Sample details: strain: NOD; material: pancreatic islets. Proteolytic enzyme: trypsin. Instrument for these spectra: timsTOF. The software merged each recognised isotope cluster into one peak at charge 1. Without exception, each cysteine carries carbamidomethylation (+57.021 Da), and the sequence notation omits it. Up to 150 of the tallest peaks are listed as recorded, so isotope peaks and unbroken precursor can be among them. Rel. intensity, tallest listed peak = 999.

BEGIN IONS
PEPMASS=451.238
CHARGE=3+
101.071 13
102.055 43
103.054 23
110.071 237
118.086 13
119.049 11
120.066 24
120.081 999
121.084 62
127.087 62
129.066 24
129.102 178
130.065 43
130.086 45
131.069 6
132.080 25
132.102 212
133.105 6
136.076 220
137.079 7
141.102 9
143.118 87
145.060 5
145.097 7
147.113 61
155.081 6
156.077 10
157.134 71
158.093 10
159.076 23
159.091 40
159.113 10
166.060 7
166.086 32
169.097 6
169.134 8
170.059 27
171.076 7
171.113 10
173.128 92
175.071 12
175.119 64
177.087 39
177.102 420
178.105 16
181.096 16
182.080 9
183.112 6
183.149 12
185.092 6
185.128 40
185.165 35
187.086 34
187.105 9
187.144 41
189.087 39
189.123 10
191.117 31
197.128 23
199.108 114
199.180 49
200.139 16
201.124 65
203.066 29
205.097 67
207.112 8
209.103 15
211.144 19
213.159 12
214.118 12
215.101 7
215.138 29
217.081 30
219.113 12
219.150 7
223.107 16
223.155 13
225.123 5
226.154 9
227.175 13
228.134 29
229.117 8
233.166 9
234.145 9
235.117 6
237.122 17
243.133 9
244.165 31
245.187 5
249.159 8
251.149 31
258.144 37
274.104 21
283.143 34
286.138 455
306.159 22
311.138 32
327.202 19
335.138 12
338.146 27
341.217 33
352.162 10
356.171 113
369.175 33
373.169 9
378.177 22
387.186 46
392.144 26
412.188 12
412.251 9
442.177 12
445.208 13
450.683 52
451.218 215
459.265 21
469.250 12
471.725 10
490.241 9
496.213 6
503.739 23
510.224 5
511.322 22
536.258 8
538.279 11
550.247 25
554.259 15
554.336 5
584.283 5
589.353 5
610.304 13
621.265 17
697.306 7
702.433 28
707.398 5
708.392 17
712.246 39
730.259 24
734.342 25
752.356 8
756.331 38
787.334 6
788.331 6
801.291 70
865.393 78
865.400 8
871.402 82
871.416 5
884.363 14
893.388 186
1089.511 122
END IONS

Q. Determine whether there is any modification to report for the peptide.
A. No modifications to list.

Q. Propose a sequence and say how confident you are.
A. FAHIDGDHLTLL [firm, 99%]

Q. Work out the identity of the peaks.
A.
imm H: 110.07
imm F: 120.08
imm F isotope: 121.08
y1+: 132.10
y1+ isotope: 133.11
a2+: 191.12
b2+: 219.11
y2-H2O+: 227.18
y2+: 245.19
int(IDG): 286.14
b3+: 356.17
b4+: 469.25
b9++: 503.74
b10++: 554.26
b5+: 584.28
b7+: 756.33
a8+: 865.39
b8+: 893.39
b10-H2O+: 1089.51

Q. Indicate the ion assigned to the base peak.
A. The peak at m/z 120.081 is the ion imm F, which here means the immonium ion of phenylalanine.

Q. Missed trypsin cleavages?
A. The peptide contains none.

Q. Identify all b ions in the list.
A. b2, b3, b4, b5, b7, b8, b9 and b10.